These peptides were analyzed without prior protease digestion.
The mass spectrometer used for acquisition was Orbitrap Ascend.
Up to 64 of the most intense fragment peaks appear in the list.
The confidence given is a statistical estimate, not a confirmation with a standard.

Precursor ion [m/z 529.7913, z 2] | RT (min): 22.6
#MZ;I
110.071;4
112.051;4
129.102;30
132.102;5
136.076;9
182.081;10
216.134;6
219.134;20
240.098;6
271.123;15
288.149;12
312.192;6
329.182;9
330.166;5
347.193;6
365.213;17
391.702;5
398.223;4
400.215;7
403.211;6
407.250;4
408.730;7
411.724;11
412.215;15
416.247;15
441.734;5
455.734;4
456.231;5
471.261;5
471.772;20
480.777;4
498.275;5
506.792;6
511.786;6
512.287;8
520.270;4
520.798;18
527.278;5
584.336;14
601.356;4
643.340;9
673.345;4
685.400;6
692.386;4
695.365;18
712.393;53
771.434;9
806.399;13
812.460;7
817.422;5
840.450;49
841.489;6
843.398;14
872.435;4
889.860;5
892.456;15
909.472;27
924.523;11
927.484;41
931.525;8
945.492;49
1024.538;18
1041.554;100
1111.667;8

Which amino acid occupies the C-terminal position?
Leucine or isoleucine (L/I)

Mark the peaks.
| m/z | ion |
|---|---|
| 132.102 | y1 |
| 219.134 | y2 |
| 347.193 | y3 |
| 643.340 | y6 |
| 771.434 | y7 |
| 288.149 | b2 |
| 416.247 | b3 |
| 584.336 | b5 |
| 712.393 | b6 |
| 840.450 | b7 |
| 927.484 | b8 |
| 329.182 | y3-H2O |
| 330.166 | y3-NH3 |
| 271.123 | b2-NH3 |
| 695.365 | b6-NH3 |
| 411.724 | b7-H2O^2 |
| 412.215 | b7-NH3^2 |
| 909.472 | b8-H2O |
| 455.734 | b8-NH3^2 |
| 812.460 | a7 |

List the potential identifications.
* MRKPAQQSL, high, 99%